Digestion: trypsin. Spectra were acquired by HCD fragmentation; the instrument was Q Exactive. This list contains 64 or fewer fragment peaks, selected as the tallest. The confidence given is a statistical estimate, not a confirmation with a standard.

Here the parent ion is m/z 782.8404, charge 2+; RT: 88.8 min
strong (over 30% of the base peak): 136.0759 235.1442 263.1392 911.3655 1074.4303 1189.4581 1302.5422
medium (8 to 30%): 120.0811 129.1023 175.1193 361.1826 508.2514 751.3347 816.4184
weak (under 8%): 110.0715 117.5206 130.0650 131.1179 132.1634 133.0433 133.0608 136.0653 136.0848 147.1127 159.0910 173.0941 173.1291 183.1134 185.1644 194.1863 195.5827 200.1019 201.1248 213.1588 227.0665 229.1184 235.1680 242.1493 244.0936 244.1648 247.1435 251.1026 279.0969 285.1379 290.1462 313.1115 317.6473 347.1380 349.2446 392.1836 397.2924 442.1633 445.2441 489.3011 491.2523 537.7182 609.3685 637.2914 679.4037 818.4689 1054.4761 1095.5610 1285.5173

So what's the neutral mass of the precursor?
Applying (m/z − 1.00728) × 2 yields 1563.666 Da.

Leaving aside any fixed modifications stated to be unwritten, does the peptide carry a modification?
Yes. What should be reported: carbamidomethylation on C6.

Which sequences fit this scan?
YVLDYC[Carbamidomethyl]NEFADR
Confidence in the match: very strong

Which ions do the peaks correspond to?
* 120.0811 = immonium F
* 133.0433 = immonium C(cam)
* 136.0759 = immonium Y
* 175.1193 = y1
* 185.1644 = int VL-CO
* 201.1248 = int LD-CO
* 213.1588 = int VL
* 229.1184 = int LD
* 235.1442 = a2
* 244.0936 = int NE
* 251.1026 = int DY-CO
* 263.1392 = b2
* 279.0969 = int DY
* 290.1462 = y2
* 361.1826 = y3
* 392.1836 = int LDY
* 491.2523 = b4
* 508.2514 = y4
* 537.7182 = y8^2
* 637.2914 = y5
* 751.3347 = y6
* 911.3655 = y7
* 1074.4303 = y8
* 1189.4581 = y9
* 1285.5173 = y10-NH3
* 1302.5422 = y10

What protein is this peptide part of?
JmjC domain-containing protein (NEMVEDRAFT_v1g242274, A7S1Y1), residues 466 to 477.